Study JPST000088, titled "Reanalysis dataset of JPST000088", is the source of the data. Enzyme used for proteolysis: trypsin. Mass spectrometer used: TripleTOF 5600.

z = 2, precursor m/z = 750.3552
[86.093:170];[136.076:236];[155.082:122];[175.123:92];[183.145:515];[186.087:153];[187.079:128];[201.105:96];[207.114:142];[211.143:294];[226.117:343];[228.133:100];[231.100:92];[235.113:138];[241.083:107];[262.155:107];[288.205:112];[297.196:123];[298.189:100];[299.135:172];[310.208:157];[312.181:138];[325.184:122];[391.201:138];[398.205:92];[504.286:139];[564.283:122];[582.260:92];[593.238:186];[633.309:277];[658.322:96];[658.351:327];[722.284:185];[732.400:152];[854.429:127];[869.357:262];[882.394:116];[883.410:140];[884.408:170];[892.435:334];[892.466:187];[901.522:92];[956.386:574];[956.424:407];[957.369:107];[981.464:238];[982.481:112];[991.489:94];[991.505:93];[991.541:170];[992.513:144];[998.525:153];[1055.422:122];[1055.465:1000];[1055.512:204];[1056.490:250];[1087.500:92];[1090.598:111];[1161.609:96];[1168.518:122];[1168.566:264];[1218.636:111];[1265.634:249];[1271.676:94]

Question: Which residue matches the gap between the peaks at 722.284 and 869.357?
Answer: A difference of 147.073 is observed; it matches phenylalanine (F), residue mass 147.068.

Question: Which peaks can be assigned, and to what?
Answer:
immonium Y 136.076
y1 175.123
a2 207.114
b2 235.113
y4 593.238
y10^2 633.309
y5 722.284
y6 869.357
y7 956.386
y8 1055.465
y9 1168.518

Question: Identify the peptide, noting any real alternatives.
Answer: YAPIVSFEEC[Carbamidomethyl]ER
Estimated confidence: 99%
Other candidates: none in contention

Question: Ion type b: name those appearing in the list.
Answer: b2.

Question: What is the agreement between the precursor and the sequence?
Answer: We calculate m/z 750.3454, so the error is +13.1 ppm.

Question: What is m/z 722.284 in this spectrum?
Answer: The signal at m/z 722.284 corresponds to y5, namely the last 5 residues (EECER), charge 1+.